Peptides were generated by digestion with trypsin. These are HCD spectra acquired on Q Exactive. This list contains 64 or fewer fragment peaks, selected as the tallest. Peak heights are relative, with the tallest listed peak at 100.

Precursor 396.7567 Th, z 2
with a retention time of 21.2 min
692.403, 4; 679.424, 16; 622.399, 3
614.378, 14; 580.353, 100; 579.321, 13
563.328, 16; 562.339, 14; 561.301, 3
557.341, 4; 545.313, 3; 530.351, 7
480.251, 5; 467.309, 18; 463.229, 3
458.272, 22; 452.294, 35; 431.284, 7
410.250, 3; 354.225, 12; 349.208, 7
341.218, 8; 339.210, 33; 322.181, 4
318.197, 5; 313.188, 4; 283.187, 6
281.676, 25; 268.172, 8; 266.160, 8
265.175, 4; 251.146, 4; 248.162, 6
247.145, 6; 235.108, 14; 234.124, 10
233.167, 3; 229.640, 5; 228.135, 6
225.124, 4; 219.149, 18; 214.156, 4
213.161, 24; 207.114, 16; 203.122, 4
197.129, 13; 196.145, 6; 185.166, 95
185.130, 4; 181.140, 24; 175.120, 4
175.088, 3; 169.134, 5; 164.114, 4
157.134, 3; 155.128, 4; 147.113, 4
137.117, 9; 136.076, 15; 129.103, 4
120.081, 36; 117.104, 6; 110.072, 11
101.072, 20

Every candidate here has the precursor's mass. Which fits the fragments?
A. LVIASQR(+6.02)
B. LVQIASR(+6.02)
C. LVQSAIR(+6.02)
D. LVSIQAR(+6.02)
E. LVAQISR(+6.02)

B, which is LVQIASR(+6.02).

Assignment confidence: very high, 99%
Peak assignments:
101.072 Imm-Q
157.134 int(IA-CO)
164.114 y1-NH3
181.140 y1
185.130 int(IA)
185.166 a2
213.161 b2
228.135 int(VQ)
251.146 y2-NH3
268.172 y2
281.676 y5-H2O++
313.188 int(QIA)
322.181 y3-NH3
339.210 y3
341.218 b3
452.294 y4
562.339 y5-H2O
563.328 y5-NH3
580.353 y5
679.424 y6